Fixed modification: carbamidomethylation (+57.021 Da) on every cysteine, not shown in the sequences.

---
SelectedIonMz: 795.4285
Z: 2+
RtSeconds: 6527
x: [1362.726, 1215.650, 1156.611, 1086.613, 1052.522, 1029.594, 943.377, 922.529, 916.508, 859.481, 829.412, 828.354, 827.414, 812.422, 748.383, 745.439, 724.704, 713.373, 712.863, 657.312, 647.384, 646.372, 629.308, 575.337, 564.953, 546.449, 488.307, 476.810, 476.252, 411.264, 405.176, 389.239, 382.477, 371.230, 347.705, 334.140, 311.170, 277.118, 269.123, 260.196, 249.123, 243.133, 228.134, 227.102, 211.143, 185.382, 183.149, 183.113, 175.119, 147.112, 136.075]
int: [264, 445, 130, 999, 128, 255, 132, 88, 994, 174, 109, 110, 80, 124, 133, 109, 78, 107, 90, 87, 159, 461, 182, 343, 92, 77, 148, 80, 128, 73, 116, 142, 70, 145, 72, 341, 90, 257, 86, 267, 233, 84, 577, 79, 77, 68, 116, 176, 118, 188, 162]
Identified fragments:
| m/z | ion |
|---|---|
| 147.112 | y1+ |
| 260.196 | y2+ |
| 389.239 | y3+ |
| 488.307 | y4+ |
| 575.337 | y5+ |
| 646.372 | y6+ |
| 745.439 | y7+ |
| 859.481 | y8+ |
| 916.508 | y9+ |
| 1029.594 | y10+ |
| 1086.613 | y11+ |
| 1215.650 | y12+ |
| 1362.726 | y13+ |
| 228.134 | b3+ |
| 371.230 | y3-H2O+ |
| 827.414 | b9-H2O+ |
| 243.133 | internal EL |
| 249.123 | internal FE-CO |
| 277.118 | internal FE |
| 334.140 | internal FEG |
Candidate: GAVFEGLGNVASVELK (high, 99%)
Modifications: none | Precursor mass error: -2.3 ppm | Bonds covered: 13 of 15 | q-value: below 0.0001 | Observed mass: 1588.842 Da

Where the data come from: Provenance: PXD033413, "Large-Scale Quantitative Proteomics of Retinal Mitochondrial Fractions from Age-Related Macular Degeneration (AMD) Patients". Organism: Homo sapiens. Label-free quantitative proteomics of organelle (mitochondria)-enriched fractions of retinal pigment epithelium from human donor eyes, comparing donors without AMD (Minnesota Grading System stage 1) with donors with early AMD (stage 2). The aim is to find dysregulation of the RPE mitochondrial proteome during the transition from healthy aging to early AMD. Digestion: trypsin. MS instrument: Orbitrap Fusion Lumos.